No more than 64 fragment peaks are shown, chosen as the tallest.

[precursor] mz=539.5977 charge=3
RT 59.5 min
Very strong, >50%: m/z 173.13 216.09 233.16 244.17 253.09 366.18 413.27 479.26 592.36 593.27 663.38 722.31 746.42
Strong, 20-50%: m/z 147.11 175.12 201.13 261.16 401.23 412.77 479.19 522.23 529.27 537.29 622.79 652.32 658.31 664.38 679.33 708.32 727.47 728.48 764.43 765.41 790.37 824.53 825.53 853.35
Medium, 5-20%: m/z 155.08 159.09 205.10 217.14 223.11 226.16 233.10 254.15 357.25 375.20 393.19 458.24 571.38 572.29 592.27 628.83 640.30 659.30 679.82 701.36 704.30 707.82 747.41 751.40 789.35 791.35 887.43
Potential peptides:
#1 DHLLLATMEAM[+15.9949]NGGK, probability 99%
Molecular formula: C67H113N19O23S2
Monoisotopic mass: 1615.7698 Da
Precursor mass error: +0.9 ppm
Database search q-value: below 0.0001
Taxon: Bos taurus
Residues whose order the peaks leave open: D1-H2, L5-A6
Peaks accounted for:
147.11 y1+
261.16 y3+
375.20 y4+
522.23 y5+
593.27 y6+
722.31 y7+
853.35 y8+
253.09 b2+
366.18 b3+
479.26 b4+
663.38 b6+
764.43 b7+
458.24 y5-CH4SO+
529.27 y6-CH4SO+
658.31 y7-CH4SO+
704.30 y7-H2O+
789.35 y8-CH4SO+
746.42 b7-H2O+
Another precursor seems to contribute: IPDHEPTPGVTILPK/3 at m/z 538.64, with y2+ 244.17, y3+ 357.25, y5+ 571.38, y7+ 727.47, b8+ 887.43

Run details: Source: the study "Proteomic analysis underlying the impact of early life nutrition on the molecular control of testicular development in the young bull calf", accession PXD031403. Derived from Bos taurus. The sample: material: testes parenchyma. The digest was prepared with trypsin. Mass spectrometer: Q Exactive. Fragmentation method: HCD.